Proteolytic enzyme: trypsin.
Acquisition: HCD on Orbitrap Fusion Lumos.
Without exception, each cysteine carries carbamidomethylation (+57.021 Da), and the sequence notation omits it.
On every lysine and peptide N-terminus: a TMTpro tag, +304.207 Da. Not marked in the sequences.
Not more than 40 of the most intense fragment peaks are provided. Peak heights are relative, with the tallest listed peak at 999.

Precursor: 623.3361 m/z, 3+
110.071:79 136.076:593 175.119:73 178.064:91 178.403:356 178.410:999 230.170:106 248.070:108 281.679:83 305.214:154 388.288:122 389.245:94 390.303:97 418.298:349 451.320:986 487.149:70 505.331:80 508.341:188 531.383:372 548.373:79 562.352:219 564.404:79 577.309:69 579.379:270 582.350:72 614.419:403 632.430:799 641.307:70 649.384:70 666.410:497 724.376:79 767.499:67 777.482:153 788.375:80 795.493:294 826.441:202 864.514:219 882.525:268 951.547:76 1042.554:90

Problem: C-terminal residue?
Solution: Lysine, written K.

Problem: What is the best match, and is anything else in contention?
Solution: ILTYSCCSQK
Probability correct: 0.99

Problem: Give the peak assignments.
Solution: imm Y 136.076, int(SC) 248.070, y2-NH3++ 281.679, intact tag 305.214, a1 390.303, b1 418.298, y1 451.320, b2 531.383, y2-NH3 562.352, y2 579.379, b3-H2O 614.419, b3 632.430, y3-NH3 649.384, y3 666.410, a4 767.499, b4-H2O 777.482, b4 795.493, y4 826.441, b5-H2O 864.514, b5 882.525, b6 1042.554

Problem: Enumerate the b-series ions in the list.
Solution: b1, b2, b3, b4, b5 and b6.

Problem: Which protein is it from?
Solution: Solute carrier family 15 member 4 (SLC15A4, Q8N697), residues 263 to 272.